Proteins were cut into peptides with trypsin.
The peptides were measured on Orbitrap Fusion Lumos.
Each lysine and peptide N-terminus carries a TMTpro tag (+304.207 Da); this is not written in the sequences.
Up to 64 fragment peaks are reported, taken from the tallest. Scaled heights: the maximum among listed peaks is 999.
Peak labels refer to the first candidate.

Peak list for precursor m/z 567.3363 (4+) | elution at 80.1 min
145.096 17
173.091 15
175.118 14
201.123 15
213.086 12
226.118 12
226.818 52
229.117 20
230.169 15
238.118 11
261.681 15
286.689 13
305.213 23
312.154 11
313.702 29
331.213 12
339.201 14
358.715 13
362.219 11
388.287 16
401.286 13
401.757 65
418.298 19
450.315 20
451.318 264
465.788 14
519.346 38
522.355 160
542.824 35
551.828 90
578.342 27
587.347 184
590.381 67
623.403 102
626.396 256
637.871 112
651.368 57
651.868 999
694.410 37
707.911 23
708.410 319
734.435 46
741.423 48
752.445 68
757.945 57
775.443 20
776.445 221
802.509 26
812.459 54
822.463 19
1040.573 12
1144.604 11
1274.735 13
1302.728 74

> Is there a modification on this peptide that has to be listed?
Negative.

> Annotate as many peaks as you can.
int. AT-CO 145.096; int. AT 173.091; int. ID-CO 201.123; int. ID 229.117; y2^2 261.681; tag ion 305.213; b4^2 401.757; y1 451.318; b5^2 465.788; y2 522.355; b7-H2O^2 542.824; b7^2 551.828; b8-H2O^2 578.342; b8^2 587.347; y3 623.403; b9^2 651.868; b10^2 708.410; y4-H2O 734.435; y4 752.445; b11^2 757.945; b4 802.509; b12^2 822.463; a9 1274.735; b9 1302.728

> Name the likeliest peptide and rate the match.
RLIDQATAEIVETAK (prob. 99%)

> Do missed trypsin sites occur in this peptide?
1 left uncut: after R1.

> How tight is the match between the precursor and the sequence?
The theoretical m/z is 567.3370, which gives an error of -1.3 ppm.

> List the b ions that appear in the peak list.
b4, b5, b7, b8, b9, b10, b11 and b12.

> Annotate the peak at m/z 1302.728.
The identity of the m/z 1302.728 peak is b9: the first 9 residues (RLIDQATAE), charge 1+.